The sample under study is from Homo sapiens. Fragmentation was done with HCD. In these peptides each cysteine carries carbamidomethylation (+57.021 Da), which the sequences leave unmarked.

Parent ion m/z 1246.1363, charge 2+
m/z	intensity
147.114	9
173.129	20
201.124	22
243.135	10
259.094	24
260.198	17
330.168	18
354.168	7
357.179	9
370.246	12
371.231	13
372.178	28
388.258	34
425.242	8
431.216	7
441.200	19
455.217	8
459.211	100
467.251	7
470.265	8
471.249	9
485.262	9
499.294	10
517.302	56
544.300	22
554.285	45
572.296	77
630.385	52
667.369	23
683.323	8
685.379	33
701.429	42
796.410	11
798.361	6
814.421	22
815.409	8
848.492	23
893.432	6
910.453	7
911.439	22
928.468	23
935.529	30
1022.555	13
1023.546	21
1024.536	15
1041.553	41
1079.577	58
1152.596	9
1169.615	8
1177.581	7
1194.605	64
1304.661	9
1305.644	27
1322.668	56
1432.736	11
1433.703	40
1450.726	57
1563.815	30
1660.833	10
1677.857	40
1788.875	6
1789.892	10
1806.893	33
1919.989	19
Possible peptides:
  TVEEIIENLQQDGSSFALEQLK (confidence 99%)
Molecular formula: C108H175N27O40
Calculated mass: 2490.2490 Da
Precursor mass error: +3.6 ppm
Intensity explained: 95%
Backbone bonds with an ion: 20 of 21
Labelled peaks: b(4) at 459.21 | b(5) at 572.30 | y(11) at 1194.61 | y(10) at 1079.58 | y(13) at 1450.73 | y(4) at 517.30 | y(12) at 1322.67 | y(5) at 630.39 | b(5)-H2O at 554.29 | y(6) at 701.43 | b(9) at 1041.55 | y(15) at 1677.86 | y(13)-NH3 at 1433.70 | y(3) at 388.26 | b(6) at 685.38 | y(16) at 1806.89 | y(8) at 935.53 | y(14) at 1563.82 | int(EEI) at 372.18 | y(12)-NH3 at 1305.64 | int(EE) at 259.09 | b(6)-H2O at 667.37 | y(7) at 848.49 | b(8) at 928.47 | b(2) at 201.12 | a(5) at 544.30 | b(7) at 814.42 | b(8)-NH3 at 911.44 | b(9)-H2O at 1023.55 | a(2) at 173.13 | y(17) at 1919.99 | b(4)-H2O at 441.20 | b(3) at 330.17 | y(2) at 260.20 | y(9) at 1022.56 | y(3)-NH3 at 371.23 | y(3)-H2O at 370.25 | b(7)-H2O at 796.41 | y(4)-H2O at 499.29 | y(15)-NH3 at 1660.83 | y(16)-H2O 13C at 1789.89 | int(EI) at 243.14 | int(EEII) at 485.26 | int(IEN) at 357.18 | b(10)-NH3 at 1152.60 | y(12)-H2O at 1304.66 | y(1) at 147.11 | int(VEEI) at 471.25 | b(10) at 1169.62 | int(IIEN) at 470.27 | b(8)-H2O at 910.45 | int(EEI-H2O) at 354.17 | y(11)-NH3 at 1177.58 | a(4) at 431.22 | y(16)-H2O at 1788.88